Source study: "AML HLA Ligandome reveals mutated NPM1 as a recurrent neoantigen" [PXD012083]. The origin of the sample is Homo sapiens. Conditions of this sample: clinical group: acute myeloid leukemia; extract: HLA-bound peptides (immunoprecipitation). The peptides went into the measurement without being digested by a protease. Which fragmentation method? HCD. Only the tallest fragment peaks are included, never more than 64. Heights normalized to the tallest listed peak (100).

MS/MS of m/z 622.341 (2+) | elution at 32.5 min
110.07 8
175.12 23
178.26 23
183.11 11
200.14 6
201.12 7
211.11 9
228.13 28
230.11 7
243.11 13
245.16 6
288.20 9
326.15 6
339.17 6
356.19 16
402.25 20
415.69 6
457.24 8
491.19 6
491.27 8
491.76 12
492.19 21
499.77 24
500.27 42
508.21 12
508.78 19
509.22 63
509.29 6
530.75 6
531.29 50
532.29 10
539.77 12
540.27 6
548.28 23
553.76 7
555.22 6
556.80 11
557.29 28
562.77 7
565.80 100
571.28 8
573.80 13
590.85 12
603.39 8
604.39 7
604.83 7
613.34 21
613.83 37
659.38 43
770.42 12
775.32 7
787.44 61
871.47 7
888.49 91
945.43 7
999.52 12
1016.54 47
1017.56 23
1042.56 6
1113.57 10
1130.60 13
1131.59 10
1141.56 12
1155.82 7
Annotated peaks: 175.12 y1, 200.14 a2, 211.11 b2-NH3, 228.13 b2, 230.11 int QT, 243.11 int NQ, 288.20 y2, 339.17 b3-NH3, 356.19 b3, 402.25 y3, 457.24 b4, 499.77 y8-H2O(2+), 500.27 y8-NH3(2+), 508.78 y8(2+), 531.29 y4, 556.80 y9-H2O(2+), 557.29 y9-NH3(2+), 565.80 y9(2+), 613.83 prec-NH3(2+), 659.38 y5, 770.42 y6-NH3, 787.44 y6, 871.47 y7-NH3, 888.49 y7, 999.52 y8-NH3, 1016.54 y8, 1113.57 y9-NH3, 1130.60 y9
Possible sequences: {"INQTQKENLR": 0.99}
Modifications: none | From protein: Large ribosomal subunit protein uL29 (RPL35, P42766) | Observed mass: 1242.667 Da